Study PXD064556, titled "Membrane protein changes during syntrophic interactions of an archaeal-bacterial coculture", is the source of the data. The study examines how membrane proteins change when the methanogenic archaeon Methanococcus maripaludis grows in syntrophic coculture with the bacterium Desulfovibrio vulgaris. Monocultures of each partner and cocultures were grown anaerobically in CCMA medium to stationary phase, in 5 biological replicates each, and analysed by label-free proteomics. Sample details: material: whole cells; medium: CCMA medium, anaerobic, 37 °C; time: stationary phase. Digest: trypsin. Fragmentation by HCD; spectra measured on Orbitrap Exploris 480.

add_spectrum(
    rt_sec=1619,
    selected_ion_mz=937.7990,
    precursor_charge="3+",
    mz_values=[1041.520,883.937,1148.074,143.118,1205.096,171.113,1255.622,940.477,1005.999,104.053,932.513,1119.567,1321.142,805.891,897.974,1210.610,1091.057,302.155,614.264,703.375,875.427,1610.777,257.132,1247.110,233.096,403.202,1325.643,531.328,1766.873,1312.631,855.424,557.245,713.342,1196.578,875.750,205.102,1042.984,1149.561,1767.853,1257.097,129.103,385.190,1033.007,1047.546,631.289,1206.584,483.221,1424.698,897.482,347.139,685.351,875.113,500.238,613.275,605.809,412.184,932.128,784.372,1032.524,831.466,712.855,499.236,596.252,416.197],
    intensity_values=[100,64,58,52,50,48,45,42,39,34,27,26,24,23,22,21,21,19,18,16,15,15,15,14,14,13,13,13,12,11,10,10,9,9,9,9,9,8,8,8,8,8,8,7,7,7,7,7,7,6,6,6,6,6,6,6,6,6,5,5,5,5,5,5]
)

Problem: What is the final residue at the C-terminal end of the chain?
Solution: Lysine, i.e. K.

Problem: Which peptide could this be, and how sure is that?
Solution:
#1 AVMTNGGVAMIGVGEVDYDTKGDRVEK, 99%

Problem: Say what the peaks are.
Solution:
mz,ion
104.053,imm(M)
129.103,y1-H2O
143.118,a2
171.113,b2
205.102,int MT-CO
233.096,int MT
302.155,b3
347.139,int MTN
385.190,b4-H2O
403.202,b4
499.236,b5-H2O
531.328,y4
557.245,b6-NH3
605.809,y10²⁺
613.275,b7-H2O
614.264,b7-NH3
631.289,b7
703.375,y6
712.855,y12²⁺
784.372,b9-NH3
805.891,y14²⁺
831.466,y7
855.424,y15²⁺
875.427,y16-NH3²⁺
883.937,y16²⁺
932.128,precursor-NH3³⁺
932.513,y8
940.477,y17²⁺
1005.999,y18²⁺
1032.524,y19-H2O²⁺
1033.007,y19-NH3²⁺
1041.520,y19²⁺
1047.546,y9
1091.057,y20²⁺
1119.567,y21²⁺
1148.074,y22²⁺
1196.578,y23-NH3²⁺
1205.096,y23²⁺
1210.610,y10
1247.110,y24-NH3²⁺
1255.622,y24²⁺
1312.631,y25-NH3²⁺
1321.142,y25²⁺
1325.643,y11
1424.698,y12
1610.777,y14
1766.873,y16

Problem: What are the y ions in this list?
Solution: y4, y6, y7, y8, y9, y10, y11, y12, y14, y15, y16, y17, y18, y19, y20, y21, y22, y23, y24 and y25.

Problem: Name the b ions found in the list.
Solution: b2, b3, b4 and b7.